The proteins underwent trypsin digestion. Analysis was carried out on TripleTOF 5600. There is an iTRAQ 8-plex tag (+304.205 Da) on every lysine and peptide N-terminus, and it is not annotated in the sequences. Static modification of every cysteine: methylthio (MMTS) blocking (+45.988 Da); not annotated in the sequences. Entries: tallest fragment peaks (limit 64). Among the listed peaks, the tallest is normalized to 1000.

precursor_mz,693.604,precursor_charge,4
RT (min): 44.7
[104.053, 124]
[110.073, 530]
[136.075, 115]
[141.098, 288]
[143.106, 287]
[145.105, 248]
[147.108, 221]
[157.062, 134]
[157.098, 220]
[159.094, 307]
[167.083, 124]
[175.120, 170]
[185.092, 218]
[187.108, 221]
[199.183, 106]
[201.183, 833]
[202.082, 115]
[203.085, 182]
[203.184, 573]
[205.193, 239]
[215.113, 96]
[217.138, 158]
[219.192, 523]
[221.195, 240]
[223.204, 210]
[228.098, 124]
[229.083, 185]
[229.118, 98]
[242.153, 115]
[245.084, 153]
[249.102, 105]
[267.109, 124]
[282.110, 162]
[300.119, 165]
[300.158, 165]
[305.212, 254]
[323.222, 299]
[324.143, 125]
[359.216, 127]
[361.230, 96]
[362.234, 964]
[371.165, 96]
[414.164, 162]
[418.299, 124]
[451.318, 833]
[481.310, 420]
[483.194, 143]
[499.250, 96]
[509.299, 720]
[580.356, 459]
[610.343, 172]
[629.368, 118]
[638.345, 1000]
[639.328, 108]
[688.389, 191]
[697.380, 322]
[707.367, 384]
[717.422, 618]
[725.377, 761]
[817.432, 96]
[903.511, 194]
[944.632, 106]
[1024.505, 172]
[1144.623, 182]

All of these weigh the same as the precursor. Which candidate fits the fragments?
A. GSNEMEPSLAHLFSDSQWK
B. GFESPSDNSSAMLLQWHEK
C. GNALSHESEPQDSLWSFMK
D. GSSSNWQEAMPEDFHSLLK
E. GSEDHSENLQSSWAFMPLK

It is B, GFESPSDNSSAMLLQWHEK. Per candidate, the matched b and y ions number 2 for A, 13 for B, 2 for C, 2 for D and 2 for E.

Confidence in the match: 0.99
Fragment annotation:
* 451.32 = y1+
* 580.36 = y2+
* 717.42 = y3+
* 359.22 = y3++
* 903.51 = y4+
* 1144.62 = y6+
* 629.37 = y7++
* 817.43 = y11++
* 362.23 = b1+
* 509.30 = b2+
* 638.35 = b3+
* 725.38 = b4+
* 1024.51 = b7+
* 707.37 = b4-H2O+
* 481.31 = a2+
* 610.34 = a3+
* 697.38 = a4+
* 157.10 = int SP-CO
* 167.08 = int SP-H2O
* 185.09 = int SP
* 202.08 = int NS
* 203.09 = int AM
* 267.11 = int HE
* 282.11 = int PSD-H2O
* 300.12 = int PSD
* 324.14 = int WH
* 414.16 = int PSDN
* 104.05 = immonium M
* 110.07 = immonium H
* 159.09 = immonium W
* 305.21 = whole tag